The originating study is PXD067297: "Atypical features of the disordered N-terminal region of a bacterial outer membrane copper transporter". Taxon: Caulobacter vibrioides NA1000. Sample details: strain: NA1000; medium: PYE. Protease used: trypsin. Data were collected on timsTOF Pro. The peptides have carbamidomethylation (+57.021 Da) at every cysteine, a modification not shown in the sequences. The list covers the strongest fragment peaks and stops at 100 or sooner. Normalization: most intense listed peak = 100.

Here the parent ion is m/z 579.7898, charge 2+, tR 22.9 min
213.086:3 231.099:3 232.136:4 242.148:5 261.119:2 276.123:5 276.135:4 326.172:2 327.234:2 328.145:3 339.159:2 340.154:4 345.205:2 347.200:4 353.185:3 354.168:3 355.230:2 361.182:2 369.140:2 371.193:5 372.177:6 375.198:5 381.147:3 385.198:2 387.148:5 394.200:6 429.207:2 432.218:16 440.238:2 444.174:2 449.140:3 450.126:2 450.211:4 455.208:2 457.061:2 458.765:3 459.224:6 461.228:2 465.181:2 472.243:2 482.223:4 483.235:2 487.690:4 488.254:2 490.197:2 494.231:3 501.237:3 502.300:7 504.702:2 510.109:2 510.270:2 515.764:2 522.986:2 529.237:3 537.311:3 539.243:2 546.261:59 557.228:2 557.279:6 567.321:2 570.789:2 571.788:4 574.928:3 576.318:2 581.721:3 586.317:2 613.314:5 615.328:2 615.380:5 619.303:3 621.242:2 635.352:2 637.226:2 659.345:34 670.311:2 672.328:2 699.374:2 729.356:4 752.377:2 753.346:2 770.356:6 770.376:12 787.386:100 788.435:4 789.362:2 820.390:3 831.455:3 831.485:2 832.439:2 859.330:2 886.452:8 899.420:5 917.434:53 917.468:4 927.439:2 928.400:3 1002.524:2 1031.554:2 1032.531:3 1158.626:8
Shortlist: {"AGIEELNAEGR": "very strong"}
PTMs: none
Formula: C47H79N15O19
Explained intensity: 41%
Bond coverage: 8 of 10
Neutral mass: 1157.565 Da
Order taken from the database: A1-G2, G10-R11
Annotated peaks: y2 232.136, b3 242.148, b4-H2O 353.185, y3 361.182, b4 371.193, internal-IEE 372.177, y4 432.218, y8-H2O²⁺ 450.211, y8²⁺ 459.224, b5-H2O 482.223, y9²⁺ 515.764, y5-NH3 529.237, y5 546.261, precursor-H2O²⁺ 570.789, b6 613.314, y6 659.345, y7-H2O 770.376, y8-H2O 899.420, y8 917.434, b9 927.439